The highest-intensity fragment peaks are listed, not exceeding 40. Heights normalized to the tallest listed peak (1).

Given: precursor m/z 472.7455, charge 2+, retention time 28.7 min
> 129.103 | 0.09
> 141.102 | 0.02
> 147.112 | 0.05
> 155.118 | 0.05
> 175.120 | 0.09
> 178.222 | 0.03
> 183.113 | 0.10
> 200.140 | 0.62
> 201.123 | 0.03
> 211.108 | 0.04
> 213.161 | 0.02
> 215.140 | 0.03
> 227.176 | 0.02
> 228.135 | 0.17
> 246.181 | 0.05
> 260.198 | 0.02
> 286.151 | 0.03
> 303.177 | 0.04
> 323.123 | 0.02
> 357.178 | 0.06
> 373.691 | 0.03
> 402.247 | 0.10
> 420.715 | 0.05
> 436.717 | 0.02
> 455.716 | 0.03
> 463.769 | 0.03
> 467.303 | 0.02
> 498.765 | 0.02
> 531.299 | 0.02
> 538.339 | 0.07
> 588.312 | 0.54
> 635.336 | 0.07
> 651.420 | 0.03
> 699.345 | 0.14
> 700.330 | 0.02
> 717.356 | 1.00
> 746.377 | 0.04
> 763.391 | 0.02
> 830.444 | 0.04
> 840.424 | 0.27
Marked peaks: 717.356 (y6) | 200.140 (a2) | 588.312 (y5) | 228.135 (b2) | 699.345 (y6-H2O) | 402.247 (y3) | 175.120 (y1) | 357.178 (b3) | 830.444 (y7) | 303.177 (y2) | 211.108 (b2-NH3) | 286.151 (y2-NH3) | 700.330 (y6-NH3)
Proposed peptide: NLEGEVQR [high, 99%]
Mods: none; Formula: C38H65N13O15; Calculated monoisotopic mass: 943.4723 Da; Mass error: +4.4 ppm; Matched intensity: 70%; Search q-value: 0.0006; Measured neutral mass: 943.476 Da

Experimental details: The digesting enzyme was trypsin. Precursors were fragmented using HCD; instrument: Orbitrap Fusion Lumos.